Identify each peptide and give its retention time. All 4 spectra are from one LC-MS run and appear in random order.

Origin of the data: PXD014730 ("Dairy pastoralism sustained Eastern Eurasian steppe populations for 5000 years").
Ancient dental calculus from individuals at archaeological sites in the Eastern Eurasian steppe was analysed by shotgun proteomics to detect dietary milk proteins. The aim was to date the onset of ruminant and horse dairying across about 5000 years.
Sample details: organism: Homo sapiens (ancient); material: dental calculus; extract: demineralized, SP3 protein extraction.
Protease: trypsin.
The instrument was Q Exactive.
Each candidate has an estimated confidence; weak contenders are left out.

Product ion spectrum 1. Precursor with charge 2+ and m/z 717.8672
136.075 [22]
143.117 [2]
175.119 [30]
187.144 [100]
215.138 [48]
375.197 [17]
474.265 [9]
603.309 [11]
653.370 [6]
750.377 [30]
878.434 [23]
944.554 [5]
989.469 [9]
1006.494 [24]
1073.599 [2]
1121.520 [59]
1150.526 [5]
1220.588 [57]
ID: TIVDQQFEVAQ[+0.9840]R [very strong]
Peak identities: 175.119 [y1], 187.144 [a2], 215.138 [b2], 375.197 [y3], 474.265 [y4], 603.309 [y5], 750.377 [y6], 878.434 [y7], 989.469 [y8-NH3], 1006.494 [y8], 1121.520 [y9], 1220.588 [y10]
RT: 51.1 min

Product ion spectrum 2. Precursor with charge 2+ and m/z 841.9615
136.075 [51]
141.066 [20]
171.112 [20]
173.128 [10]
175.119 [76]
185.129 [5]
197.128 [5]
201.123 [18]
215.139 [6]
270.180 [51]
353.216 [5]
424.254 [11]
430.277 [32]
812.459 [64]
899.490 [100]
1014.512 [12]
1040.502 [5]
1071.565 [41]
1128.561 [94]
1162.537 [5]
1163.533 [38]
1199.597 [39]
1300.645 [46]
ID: IGVLTAGGDSPGLN[+0.9840]AAIR [strong]
Peak identities: 171.112 [b2], 175.119 [y1], 185.129 [int. AI], 197.128 [int. LT-H2O], 215.139 [int. LT], 270.180 [b3], 430.277 [y4], 812.459 [y8], 899.490 [y9], 1014.512 [y10], 1128.561 [y12], 1199.597 [y13], 1300.645 [y14]
RT: 67.0 min

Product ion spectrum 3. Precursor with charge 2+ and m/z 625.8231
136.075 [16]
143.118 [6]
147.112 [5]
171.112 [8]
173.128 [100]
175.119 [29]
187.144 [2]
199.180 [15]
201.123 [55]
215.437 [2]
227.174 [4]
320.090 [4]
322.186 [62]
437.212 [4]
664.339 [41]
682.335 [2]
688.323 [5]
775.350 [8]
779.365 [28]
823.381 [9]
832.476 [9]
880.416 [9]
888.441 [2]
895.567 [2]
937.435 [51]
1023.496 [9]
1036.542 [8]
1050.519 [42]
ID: TVLGTN[+0.9840]NIDFR [very strong]
Peak identities: 143.118 [int. LG-CO], 171.112 [int. LG], 173.128 [a2], 175.119 [y1], 201.123 [b2], 322.186 [y2], 437.212 [y3], 664.339 [y5], 779.365 [y6], 880.416 [y7], 937.435 [y8], 1050.519 [y9]
RT: 56.9 min

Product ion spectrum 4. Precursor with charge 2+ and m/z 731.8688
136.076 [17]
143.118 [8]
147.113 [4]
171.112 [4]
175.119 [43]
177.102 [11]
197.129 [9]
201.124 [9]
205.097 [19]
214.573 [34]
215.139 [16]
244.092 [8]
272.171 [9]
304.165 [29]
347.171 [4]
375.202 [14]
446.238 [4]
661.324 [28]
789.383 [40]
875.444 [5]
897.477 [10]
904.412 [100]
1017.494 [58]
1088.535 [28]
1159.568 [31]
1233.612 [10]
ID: GFVAALDQSGGSTPR [very strong]
Peak identities: 143.118 [int. VA-CO], 171.112 [int. VA], 175.119 [y1], 177.102 [a2], 205.097 [b2], 244.092 [int. DQ], 272.171 [y2], 304.165 [b3], 375.202 [b4], 446.238 [b5], 661.324 [y7], 789.383 [y8], 904.412 [y9], 1017.494 [y10], 1088.535 [y11], 1159.568 [y12]
RT: 48.1 min